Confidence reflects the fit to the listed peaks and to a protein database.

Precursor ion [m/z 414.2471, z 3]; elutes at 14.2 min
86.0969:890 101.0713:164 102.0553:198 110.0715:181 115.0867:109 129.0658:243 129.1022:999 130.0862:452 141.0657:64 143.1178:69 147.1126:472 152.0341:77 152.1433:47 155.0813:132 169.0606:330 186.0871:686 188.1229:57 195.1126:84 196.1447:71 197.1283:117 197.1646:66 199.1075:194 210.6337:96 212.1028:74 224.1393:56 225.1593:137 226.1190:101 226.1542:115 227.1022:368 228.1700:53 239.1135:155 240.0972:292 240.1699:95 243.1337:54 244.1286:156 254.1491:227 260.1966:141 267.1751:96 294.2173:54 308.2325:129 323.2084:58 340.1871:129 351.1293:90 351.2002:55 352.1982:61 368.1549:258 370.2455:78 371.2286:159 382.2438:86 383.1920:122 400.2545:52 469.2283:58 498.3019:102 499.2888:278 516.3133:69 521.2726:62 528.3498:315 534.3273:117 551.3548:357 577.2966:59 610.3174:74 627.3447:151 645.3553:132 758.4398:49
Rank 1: KKPELEQQIK (99%)
Modified residues: none
Monoisotopic mass: 1239.7187 Da
Explained intensity: 42%
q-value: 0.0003
Source protein: Foldase protein PrsA (prsA1, A0A0B6AK23)
Position in protein: 249-258
Organism: Priestia megaterium
Matched peaks: [(86.0969, "L/I immonium"), (101.0713, "Q immonium"), (102.0553, "E immonium"), (129.1022, "b2++"), (130.0862, "y1-NH3"), (147.1126, "y1"), (240.1699, "b2-NH3"), (260.1966, "y2"), (340.1871, "PEL internal"), (370.2455, "y3-H2O"), (371.2286, "y3-NH3"), (469.2283, "PELE internal"), (498.3019, "y4-H2O"), (499.2888, "y4-NH3"), (516.3133, "y4"), (627.3447, "y5-H2O"), (645.3553, "y5"), (758.4398, "y6")]

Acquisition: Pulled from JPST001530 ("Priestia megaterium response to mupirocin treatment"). The sample was sourced from Priestia megaterium NBRC 15308 = ATCC 14581. Experimental condition: strain: NBRC 15308 (ATCC 14581). The proteins underwent trypsin digestion. Mass spectrometer: Q Exactive.